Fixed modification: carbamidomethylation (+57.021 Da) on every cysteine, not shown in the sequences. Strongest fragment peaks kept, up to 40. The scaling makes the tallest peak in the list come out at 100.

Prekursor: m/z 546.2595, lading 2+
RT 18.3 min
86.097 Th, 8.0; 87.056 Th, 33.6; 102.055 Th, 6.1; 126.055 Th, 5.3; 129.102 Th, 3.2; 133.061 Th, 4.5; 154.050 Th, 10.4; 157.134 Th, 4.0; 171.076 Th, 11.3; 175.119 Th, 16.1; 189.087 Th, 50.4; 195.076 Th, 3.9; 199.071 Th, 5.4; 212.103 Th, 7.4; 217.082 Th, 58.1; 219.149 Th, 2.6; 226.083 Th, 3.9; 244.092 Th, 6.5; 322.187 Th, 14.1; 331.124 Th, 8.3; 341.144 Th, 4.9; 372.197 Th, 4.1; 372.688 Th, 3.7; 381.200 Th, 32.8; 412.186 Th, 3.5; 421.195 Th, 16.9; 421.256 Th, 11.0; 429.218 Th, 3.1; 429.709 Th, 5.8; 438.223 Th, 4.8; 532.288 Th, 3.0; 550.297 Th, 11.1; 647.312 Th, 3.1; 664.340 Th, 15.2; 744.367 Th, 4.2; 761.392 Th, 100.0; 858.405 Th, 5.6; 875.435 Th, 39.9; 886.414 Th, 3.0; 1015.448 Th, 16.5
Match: SENPNEVFR
Confidence: high
Modifications: none
Formula: C46H70N14O17
Calculated monoisotopic mass: 1090.5043 Da
Share of listed intensity explained: 83%
Backbone bonds with an ion: 7 of 8
Taxon: Homo sapiens
Precursor neutral mass: 1090.504 Da
Peak assignments:
- 87.056: imm. N
- 102.055: imm. E
- 175.119: y1
- 189.087: a2
- 199.071: b2-H2O
- 212.103: int(NP)
- 217.082: b2
- 226.083: int(EN-H2O)
- 244.092: int(EN)
- 322.187: y2
- 331.124: b3
- 341.144: int(ENP)
- 372.197: y6-H2O(2+)
- 372.688: y6-NH3(2+)
- 381.200: y6(2+)
- 421.256: y3
- 429.218: y7-H2O(2+)
- 429.709: y7-NH3(2+)
- 438.223: y7(2+)
- 532.288: y4-H2O
- 550.297: y4
- 647.312: y5-NH3
- 664.340: y5
- 744.367: y6-NH3
- 761.392: y6
- 858.405: y7-NH3
- 875.435: y7

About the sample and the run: Taxonomy: Homo sapiens. The sample: run type: fraction series; strain: Hep3B; material: cells; health: hepatocellular carcinoma; method: Q Exactive, data-dependent LC-MS/MS; fraction: fraction 18. Precursors were fragmented using HCD.